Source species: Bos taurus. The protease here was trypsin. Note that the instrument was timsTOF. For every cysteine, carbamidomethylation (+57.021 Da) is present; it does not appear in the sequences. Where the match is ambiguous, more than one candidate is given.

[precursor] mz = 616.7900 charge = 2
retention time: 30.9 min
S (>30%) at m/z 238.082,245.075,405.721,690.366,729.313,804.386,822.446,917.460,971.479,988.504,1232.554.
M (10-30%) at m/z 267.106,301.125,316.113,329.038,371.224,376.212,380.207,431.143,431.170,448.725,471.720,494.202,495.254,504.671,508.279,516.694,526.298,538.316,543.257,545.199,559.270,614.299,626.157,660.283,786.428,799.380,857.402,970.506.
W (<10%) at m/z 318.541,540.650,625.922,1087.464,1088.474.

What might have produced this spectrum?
{"DEAIDYHELK": 0.99}

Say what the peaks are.
ion	m/z
y4+	526.298
y6+ +DY	804.386
y7+ +I	917.460
y8+ +A	988.504
y9++ +E	559.270
b2+ +DE	245.075
b3+ +A	316.113
y3-H2O+	371.224
y4-H2O+	508.279
y8-H2O+	970.506
y8-NH3+	971.479
internal YHEL	543.257
internal DYHE	545.199

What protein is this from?
Centrin-3 (CETN3, F1N547), residues 42 to 51.

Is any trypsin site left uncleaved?
None were missed.

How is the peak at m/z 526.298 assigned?
Peak m/z 526.298 -> y4+: the last 4 residues (HELK), charge 1+.

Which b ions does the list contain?
b2 and b3.